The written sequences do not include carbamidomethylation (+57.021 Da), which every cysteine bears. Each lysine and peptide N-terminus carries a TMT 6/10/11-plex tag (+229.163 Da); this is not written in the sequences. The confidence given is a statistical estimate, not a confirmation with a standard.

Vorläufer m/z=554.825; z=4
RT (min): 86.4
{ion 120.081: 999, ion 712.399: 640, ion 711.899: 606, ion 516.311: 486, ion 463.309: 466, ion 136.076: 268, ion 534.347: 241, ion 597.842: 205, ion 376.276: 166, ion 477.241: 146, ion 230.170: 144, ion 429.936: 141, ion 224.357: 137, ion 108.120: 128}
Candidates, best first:
1) KDSELYLDLFASK	99%
Elemental formula: C94[13C]12H169N18[15N]3O29
Bond coverage: 6 of 12
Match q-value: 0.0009
Residues whose order the peaks leave open: K1-L5, L7-D8, L9-F10
Interpreted peaks: 120.081: imm(F), 136.076: imm(Y), 230.170: tag ion, 376.276: y1, 463.309: y2, 516.311: b5++, 534.347: y3, 597.842: b6++, 711.899: b8++, 712.399: b8++ 13C

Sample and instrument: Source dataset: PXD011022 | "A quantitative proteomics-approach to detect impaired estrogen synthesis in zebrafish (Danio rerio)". This sample is of Danio rerio origin. The sample: material: testis; time: 21 days exposure. Digested with trypsin. Spectra from Q Exactive.